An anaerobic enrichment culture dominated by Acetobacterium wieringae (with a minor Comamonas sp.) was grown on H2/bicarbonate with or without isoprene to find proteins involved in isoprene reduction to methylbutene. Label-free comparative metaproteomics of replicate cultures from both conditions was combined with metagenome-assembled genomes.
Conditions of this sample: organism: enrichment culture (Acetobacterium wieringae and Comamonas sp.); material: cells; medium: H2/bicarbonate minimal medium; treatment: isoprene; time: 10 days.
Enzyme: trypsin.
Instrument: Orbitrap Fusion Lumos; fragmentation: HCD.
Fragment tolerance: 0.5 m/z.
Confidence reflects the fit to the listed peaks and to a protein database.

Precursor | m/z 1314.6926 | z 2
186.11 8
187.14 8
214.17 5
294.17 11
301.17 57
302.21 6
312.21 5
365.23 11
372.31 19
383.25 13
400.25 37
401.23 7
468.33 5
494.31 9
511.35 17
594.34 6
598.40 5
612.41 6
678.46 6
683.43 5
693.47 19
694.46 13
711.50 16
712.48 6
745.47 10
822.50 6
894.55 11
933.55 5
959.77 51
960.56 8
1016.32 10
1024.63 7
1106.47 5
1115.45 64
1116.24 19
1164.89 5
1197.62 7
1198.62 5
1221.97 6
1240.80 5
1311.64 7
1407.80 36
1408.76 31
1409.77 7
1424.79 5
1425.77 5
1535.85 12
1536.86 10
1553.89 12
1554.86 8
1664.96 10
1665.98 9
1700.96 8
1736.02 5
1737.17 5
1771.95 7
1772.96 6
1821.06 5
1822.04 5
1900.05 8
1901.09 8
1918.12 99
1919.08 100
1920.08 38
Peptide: SVNVPTIPGVEKPITSDSEALEFAK, probability 0.99
Chemical formula: C117H190N28O40 | Theoretical neutral mass: 2627.3694 Da | Precursor error: +0.5 ppm | Bonds covered: 15 of 24 | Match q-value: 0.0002 | Observed mass: 2627.371 Da | Order not shown by the fragments: S1-V2, P5-T6, G9-V10, P13-I14, T15-D17, A20-L21, F23-K25
Fragment matches: [(187.14, "b2"), (301.17, "b3"), (365.23, "y3"), (372.31, "a4"), (383.25, "b4-NH3"), (400.25, "b4"), (401.23, "b4 13C"), (494.31, "y4"), (598.40, "b6"), (678.46, "y6"), (683.43, "a7"), (693.47, "b7-H2O"), (711.50, "b7"), (712.48, "b7 13C"), (894.55, "y8"), (959.77, "y18^2+"), (1016.32, "y19^2+"), (1115.45, "y21^2+"), (1164.89, "y22^2+"), (1197.62, "y11"), (1198.62, "y11 13C"), (1407.80, "y13"), (1408.76, "y13 13C"), (1535.85, "y14"), (1536.86, "y14 13C"), (1664.96, "y15"), (1665.98, "y15 13C"), (1821.06, "y17"), (1822.04, "b18"), (1900.05, "y18-H2O"), (1918.12, "y18"), (1919.08, "y18 13C")]